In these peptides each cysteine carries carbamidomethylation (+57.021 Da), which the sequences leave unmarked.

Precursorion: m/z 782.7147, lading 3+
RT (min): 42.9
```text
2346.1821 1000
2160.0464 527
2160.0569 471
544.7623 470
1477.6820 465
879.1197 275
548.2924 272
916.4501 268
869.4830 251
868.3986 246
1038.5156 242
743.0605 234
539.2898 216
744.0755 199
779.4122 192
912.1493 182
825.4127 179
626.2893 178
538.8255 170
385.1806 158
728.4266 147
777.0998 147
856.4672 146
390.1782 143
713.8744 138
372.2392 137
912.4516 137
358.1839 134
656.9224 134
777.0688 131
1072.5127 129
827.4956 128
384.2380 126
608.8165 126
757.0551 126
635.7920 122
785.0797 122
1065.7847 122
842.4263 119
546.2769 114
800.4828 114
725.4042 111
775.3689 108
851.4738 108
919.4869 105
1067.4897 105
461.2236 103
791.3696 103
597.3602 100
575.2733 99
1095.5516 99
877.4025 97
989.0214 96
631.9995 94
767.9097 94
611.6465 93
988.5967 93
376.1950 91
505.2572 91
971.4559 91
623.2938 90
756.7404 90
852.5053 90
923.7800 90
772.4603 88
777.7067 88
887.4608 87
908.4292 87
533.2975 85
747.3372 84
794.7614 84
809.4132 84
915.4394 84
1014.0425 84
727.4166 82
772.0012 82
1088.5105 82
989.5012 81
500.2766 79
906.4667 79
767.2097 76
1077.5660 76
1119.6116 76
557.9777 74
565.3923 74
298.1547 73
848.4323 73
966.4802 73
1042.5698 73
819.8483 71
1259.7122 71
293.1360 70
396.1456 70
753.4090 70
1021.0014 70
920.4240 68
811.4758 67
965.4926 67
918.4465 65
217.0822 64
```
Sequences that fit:
- EKIDAAVAAPEYPAEAGDPFER	90%
Modified residues: none
Explained intensity: 19%
Matched peaks:
* 539.29 = b5-H2O
* 544.76 = y10^2
* 548.29 = y4
* 626.29 = y11^2
* 713.87 = b14^2
* 727.42 = b7
* 791.37 = y7
* 842.43 = b17^2
* 851.47 = b9-H2O
* 869.48 = b9
* 920.42 = y8
* 1077.57 = b11-H2O
* 1088.51 = y10
* 1477.68 = y13

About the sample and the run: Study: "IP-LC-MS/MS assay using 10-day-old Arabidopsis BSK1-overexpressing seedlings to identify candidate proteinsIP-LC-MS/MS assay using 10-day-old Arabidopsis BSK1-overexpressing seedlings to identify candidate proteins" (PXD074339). Species: Arabidopsis thaliana. Sample conditions: material: seedlings; time: 10 days; extract: anti-GFP immunoprecipitation. Digested with trypsin. Acquired on timsTOF Pro with CID.